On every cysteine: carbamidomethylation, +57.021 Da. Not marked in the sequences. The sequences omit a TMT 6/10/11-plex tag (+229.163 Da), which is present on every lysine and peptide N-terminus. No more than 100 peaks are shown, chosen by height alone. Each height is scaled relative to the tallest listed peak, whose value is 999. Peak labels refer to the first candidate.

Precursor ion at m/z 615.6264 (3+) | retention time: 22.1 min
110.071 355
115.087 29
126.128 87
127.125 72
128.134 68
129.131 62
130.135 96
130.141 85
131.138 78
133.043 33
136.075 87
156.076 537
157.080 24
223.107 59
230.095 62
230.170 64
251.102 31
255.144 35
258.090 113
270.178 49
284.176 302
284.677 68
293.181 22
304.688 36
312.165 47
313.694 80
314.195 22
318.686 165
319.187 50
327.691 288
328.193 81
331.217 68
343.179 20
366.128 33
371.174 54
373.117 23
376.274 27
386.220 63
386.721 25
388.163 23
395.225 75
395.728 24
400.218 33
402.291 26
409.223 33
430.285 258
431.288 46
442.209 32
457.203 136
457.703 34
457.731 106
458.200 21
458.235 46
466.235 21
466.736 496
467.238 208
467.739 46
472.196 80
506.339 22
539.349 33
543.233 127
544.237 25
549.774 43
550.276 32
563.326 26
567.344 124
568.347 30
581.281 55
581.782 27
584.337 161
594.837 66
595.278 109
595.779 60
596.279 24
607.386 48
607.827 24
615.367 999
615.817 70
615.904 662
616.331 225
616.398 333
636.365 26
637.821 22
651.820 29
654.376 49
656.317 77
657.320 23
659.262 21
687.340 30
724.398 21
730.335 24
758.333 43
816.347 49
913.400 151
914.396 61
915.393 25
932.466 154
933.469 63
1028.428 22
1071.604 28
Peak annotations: y1 +H 156.076; y2 +V 255.144; y3 +G 312.165; y4 +C 472.196; y5 +A 543.233; y6 +I 656.317; y7 +C 816.347; y8 +P 913.400; y8^2 457.203; y9 +D 1028.428; b1 +T 331.217; b2 +V 430.285; b3 +H 567.344; b3^2 284.176; b4 +S 654.376; b4^2 327.691; b5^2 +Y 409.223; b6 +D 932.466; b6^2 466.736; b8^2 +PC 595.278; b9^2 +I 651.820; b10^2 +A 687.340; b4-H2O 636.365; b4-H2O^2 318.686; b5-H2O^2 400.218; b6-H2O^2 457.731; a2 402.291; a3 539.349; internal-SY-CO 223.107; internal-PC-CO 230.095; internal-SY 251.102; internal-PC 258.090; internal-SYD 366.128; internal-PCI 371.174; internal-DPC 373.117; internal-HSY 388.163; internal-PCIA 442.209; internal-PCIACG 659.262; imm. H 110.071; imm. C(cam) 133.043; imm. Y 136.075; tag ion 230.170; reporter ion 126.128; reporter ion 127.125; reporter ion 128.134; reporter ion 129.131; reporter ion 130.135; reporter ion 130.141; reporter ion 131.138; y1 M+1 157.080; b3^2 M+1 284.677; b4-H2O^2 M+1 319.187; b4^2 M+1 328.193; b2 M+1 431.288; y8^2 M+1 457.703; b6-H2O^2 M+1 458.235; b6^2 M+1 467.238; b6^2 M+2 467.739; y5 M+1 544.237; b3 M+1 568.347; b8^2 M+1 595.779; b8^2 M+2 596.279; y6 M+1 657.320; y8 M+1 914.396; y8 M+2 915.393; b6 M+1 933.469
Hits:
1. TVHSYDPCIACGVH (prob. 99%)
Modifications: only the fixed ones
Intensity explained: 64%
Protein: Periplasmic [NiFe] hydrogenase large subunit (DQK91_07035, A0A6P1ZIP9)
Protein positions: 526-539
Species: Oceanidesulfovibrio marinus
Observed mass: 1843.857 Da
Cleavage: one end was not made by the enzyme
Order not fixed by the main ion series: none

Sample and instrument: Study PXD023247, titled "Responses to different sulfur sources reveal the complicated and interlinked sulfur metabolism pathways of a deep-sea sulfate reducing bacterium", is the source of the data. Material from Oceanidesulfovibrio marinus was analysed. The sample: run type: fraction series; strain: CS1; material: cells. The digest was prepared with trypsin. How were the spectra acquired? On Q Exactive Plus, using HCD.